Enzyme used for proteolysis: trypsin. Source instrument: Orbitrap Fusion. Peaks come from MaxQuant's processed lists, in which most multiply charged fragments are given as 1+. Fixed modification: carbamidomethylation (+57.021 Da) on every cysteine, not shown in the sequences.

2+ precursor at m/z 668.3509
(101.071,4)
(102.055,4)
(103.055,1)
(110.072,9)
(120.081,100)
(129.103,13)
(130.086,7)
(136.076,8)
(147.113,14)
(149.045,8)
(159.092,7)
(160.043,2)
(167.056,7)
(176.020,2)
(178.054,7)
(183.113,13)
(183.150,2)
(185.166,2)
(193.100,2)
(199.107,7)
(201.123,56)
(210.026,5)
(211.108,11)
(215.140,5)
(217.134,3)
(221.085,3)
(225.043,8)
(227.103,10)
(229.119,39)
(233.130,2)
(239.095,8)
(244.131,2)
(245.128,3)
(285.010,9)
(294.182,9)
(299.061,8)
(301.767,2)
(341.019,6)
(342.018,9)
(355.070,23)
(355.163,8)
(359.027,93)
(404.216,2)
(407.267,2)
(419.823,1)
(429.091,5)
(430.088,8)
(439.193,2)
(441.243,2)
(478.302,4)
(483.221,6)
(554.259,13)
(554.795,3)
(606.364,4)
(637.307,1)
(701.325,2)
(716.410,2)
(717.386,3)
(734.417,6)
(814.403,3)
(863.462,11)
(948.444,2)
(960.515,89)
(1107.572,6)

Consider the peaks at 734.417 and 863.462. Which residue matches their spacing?
The difference is 129.045, which corresponds to glutamate (E), residue mass 129.043.

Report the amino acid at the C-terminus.
Lysine (K).

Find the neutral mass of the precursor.
The m/z less the proton mass (1.00728), all multiplied by 2, is 1334.687 Da.

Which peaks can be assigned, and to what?
ion	m/z
imm Q	101.071
a1	102.055
imm F	120.081
y1-H2O	129.103
y1-NH3	130.086
y1	147.113
int. PE-CO	199.107
a2	201.123
b2-H2O	211.108
int. FP-CO	217.134
int. PE	227.103
b2	229.119
int. FP	245.128
y2	294.182
int. PEQ	355.163
y3	407.267
int. QQAL	441.243
y4	478.302
int. PEQQ	483.221
int. PEQQA	554.259
y5	606.364
y6-NH3	717.386
y6	734.417
y7	863.462
y8	960.515
y9	1107.572

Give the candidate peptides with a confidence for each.
EVFPEQQALFK
Match probability: 99%
Next best: none